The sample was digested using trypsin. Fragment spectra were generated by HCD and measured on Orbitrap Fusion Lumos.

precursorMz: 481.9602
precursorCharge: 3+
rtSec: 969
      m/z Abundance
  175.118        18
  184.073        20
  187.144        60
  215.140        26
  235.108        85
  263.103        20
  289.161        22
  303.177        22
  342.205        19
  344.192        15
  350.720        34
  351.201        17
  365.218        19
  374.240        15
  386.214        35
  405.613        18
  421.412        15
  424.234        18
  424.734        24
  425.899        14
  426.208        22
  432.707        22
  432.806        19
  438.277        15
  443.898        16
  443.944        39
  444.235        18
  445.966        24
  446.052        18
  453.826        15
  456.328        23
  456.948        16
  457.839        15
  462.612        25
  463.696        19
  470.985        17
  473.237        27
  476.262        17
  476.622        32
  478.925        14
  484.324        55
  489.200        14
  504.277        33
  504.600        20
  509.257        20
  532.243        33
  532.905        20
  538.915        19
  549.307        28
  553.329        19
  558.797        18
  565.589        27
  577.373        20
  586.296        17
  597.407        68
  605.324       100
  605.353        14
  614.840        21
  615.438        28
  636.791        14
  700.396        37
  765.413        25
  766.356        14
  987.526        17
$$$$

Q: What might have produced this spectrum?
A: RTLLIK[+114.0429]TVETR [0.99]

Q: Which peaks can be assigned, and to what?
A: 175.118 [y1], 424.234 [y6++], 456.328 [a4], 484.324 [b4], 504.277 [y4], 597.407 [b5], 605.324 [y5]